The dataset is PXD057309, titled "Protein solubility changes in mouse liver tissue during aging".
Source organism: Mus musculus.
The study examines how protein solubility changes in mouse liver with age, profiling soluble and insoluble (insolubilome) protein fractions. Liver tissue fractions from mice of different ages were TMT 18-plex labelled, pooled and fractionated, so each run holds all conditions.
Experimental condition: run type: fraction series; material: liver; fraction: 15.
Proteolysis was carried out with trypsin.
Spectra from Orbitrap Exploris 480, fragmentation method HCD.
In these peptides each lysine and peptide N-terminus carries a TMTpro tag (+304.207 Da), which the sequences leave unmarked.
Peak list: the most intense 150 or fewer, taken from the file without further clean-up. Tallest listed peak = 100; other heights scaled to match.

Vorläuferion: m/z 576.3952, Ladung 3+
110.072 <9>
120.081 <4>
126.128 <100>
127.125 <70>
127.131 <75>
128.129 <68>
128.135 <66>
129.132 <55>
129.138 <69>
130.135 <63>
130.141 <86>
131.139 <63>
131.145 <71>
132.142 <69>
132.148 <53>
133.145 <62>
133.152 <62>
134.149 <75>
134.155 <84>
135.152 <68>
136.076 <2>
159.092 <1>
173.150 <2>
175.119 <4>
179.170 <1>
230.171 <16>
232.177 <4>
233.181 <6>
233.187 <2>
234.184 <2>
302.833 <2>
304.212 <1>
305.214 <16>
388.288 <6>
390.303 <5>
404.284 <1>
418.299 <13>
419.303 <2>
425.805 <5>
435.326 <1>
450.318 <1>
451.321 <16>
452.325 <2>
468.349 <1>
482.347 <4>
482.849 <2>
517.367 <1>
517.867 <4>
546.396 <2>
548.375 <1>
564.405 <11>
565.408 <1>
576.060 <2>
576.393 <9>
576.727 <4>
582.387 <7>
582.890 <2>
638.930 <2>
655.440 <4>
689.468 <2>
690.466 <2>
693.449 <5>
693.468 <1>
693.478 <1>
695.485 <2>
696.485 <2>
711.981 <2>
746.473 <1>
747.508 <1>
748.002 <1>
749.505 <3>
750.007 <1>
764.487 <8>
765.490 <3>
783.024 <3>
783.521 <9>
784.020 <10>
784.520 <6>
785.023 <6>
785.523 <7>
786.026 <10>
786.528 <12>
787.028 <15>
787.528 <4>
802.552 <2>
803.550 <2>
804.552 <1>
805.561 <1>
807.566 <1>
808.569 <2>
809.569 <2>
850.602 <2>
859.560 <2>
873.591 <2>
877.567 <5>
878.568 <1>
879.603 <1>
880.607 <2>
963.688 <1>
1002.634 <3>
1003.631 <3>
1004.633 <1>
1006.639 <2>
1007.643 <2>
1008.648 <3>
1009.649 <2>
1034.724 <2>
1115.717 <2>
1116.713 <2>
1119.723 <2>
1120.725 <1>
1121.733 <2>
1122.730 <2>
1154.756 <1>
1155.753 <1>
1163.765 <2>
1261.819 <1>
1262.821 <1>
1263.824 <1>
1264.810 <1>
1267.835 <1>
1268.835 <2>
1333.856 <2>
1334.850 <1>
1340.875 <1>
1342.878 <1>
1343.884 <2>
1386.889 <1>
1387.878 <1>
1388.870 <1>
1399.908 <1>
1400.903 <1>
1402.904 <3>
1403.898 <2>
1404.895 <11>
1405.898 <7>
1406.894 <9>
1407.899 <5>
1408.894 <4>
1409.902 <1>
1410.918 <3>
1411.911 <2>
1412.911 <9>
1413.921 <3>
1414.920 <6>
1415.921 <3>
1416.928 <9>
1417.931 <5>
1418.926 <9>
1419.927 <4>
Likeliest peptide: LKLAELK
Match probability: 0.85
Other candidates: LKIAELK (0.15)
The I/L forms fit the peaks equally well.
Mods: only the fixed ones
Molecular formula: C62[13C]21H146N12[15N]6O19
Calculated mass: 1726.1538 Da
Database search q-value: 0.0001
Order not fixed by the main ion series: none
Peak annotations, taking the likeliest candidate: 126.128 reporter ion, 130.141 reporter ion, 134.155 reporter ion, 127.131 reporter ion, 134.149 reporter ion, 131.145 reporter ion, 127.125 reporter ion, 132.142 reporter ion, 129.138 reporter ion, 128.129 reporter ion, 135.152 reporter ion, 128.135 reporter ion, 131.139 reporter ion, 130.135 reporter ion, 133.152 reporter ion, 133.145 reporter ion, 129.132 reporter ion, 132.148 reporter ion, 305.214 whole tag, 451.321 y(1), 418.299 b(1), 564.405 y(2), 576.393 precursor^3, 764.487 y(4), 582.387 b(5)^2, 693.449 y(3), 425.805 b(2)^2, 390.303 a(1), 877.567 y(5), 482.347 b(3)^2, 517.867 b(4)^2, 655.440 y(6)^2, 576.727 precursor^3 M+1, 765.490 y(4) M+1, 850.602 b(2), 452.325 y(1) M+1, 1163.765 b(5), 582.890 b(5)^2 M+1, 1034.724 b(4), 419.303 b(1) M+1, 546.396 y(2)-H2O, 482.849 b(3)^2 M+1, 638.930 b(6)^2, 859.560 y(5)-H2O, 746.473 y(4)-H2O, 963.688 b(3), 565.408 y(2) M+1, 878.568 y(5) M+1